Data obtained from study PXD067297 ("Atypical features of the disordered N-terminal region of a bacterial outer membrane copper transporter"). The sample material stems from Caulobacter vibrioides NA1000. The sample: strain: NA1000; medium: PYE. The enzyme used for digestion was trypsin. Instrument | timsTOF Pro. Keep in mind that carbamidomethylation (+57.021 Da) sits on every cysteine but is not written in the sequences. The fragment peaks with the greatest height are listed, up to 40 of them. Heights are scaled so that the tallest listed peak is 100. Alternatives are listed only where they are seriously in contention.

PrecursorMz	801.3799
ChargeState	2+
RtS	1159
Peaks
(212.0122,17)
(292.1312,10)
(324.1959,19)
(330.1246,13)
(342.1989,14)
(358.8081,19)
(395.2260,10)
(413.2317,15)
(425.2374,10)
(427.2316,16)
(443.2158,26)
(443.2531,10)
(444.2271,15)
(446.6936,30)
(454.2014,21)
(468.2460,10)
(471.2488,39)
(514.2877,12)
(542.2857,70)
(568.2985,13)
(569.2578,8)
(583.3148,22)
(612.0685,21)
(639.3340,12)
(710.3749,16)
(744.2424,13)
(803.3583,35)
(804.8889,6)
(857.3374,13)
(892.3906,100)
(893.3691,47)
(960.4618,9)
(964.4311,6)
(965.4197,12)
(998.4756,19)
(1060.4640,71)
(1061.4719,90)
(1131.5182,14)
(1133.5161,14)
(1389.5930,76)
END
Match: VIEEAPAPGM[+15.9949]DEATR
Confidence: 0.90
Modifications: oxidation on M10 | Elemental formula: C66H108N18O26S | Error: +3.1 ppm | Cleavages seen: 6 of 14 | Protein's organism: Caulobacter vibrioides | Residues the ladder does not order: V1-I2, P8-R15
Assigned peaks: 892.3906 -> y8; 1061.4719 -> y10 isotope; 1389.5930 -> y13; 1060.4640 -> y10; 542.2857 -> b5; 471.2488 -> b4; 446.6936 -> y8(2+); 443.2158 -> int(IEEA); 324.1959 -> b3-18; 710.3749 -> b7; 342.1989 -> b3; 1131.5182 -> y11; 514.2877 -> a5; 639.3340 -> b6; 443.2531 -> a4